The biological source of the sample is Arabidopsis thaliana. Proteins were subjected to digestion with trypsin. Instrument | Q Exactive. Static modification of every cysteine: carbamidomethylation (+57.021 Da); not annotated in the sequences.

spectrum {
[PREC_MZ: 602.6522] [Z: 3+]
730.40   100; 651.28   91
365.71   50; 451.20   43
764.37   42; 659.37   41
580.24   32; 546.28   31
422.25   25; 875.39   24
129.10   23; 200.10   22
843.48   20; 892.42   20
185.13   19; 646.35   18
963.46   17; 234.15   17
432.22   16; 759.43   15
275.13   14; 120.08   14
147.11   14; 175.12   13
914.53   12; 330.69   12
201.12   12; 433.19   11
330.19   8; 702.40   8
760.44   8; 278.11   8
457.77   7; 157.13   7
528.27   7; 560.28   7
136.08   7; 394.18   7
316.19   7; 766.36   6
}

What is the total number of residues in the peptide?
Length: 17 residues.

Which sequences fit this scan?
HHASLIALAQIAEGCSK
Estimated confidence: firm

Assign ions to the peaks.
- y1-H2O, 129.10
- y1, 147.11
- int IA-CO, 157.13
- int IA, 185.13
- int AQ, 200.10
- int SL, 201.12
- y2, 234.15
- b2, 275.13
- b6²⁺, 330.19
- b7²⁺, 365.71
- y3, 394.18
- b8²⁺, 422.25
- b4, 433.19
- y4, 451.20
- b9²⁺, 457.77
- b5-H2O, 528.27
- b5, 546.28
- y5, 580.24
- y6, 651.28
- b6, 659.37
- b7, 730.40
- y7, 764.37
- b8, 843.48
- y8-NH3, 875.39
- y8, 892.42
- b9, 914.53
- y9, 963.46

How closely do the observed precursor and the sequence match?
Theoretical m/z 602.6491; mass error +5.2 ppm.

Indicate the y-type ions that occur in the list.
y1, y2, y3, y4, y5, y6, y7, y8 and y9.